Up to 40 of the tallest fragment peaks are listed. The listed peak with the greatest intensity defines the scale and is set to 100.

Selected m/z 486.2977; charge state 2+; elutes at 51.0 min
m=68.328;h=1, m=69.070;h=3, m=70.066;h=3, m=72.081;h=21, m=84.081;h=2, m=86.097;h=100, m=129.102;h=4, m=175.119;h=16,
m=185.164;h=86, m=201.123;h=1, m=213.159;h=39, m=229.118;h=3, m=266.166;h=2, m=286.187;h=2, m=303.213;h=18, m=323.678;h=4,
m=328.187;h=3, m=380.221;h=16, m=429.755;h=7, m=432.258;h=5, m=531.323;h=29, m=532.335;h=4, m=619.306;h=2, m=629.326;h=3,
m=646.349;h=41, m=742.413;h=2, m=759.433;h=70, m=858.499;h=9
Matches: {"IVIDVEKR": 0.99}
Mods: none; Molecular formula: C43H78N12O13; Monoisotopic mass: 970.5811 Da; Protein match: dihydroxy-acid dehydratase (CHLRE_03g206600v5, A8IX80); Position in protein: 549-556; Species: Chlamydomonas reinhardtii; Measured neutral mass: 970.581 Da
Annotation: 72.081 V immonium; 84.081 K-NH3 immonium; 86.097 L/I immonium; 175.119 y1+; 185.164 a2+; 201.123 ID-CO internal; 213.159 b2+; 229.118 ID internal; 266.166 y4++; 286.187 y2-NH3+; 303.213 y2+; 323.678 y5++; 328.187 VID internal; 380.221 y6++; 429.755 y7++; 432.258 y3+; 531.323 y4+; 629.326 y5-NH3+; 646.349 y5+; 742.413 y6-NH3+; 759.433 y6+; 858.499 y7+

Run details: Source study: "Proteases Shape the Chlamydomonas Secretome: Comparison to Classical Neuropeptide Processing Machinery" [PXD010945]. Origin (species): Chlamydomonas reinhardtii. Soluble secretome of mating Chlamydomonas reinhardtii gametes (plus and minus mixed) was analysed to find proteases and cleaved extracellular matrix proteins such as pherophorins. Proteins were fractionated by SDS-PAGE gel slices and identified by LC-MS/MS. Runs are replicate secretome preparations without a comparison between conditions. Soluble mating secretome separated by SDS-PAGE, gel slices in-gel digested with trypsin; nanoUPLC C18 reversed-phase, 3-35% acetonitrile gradient, Orbitrap Fusion DDA; Mascot search. Proteins were digested with trypsin. Instrument of acquisition: Orbitrap Fusion.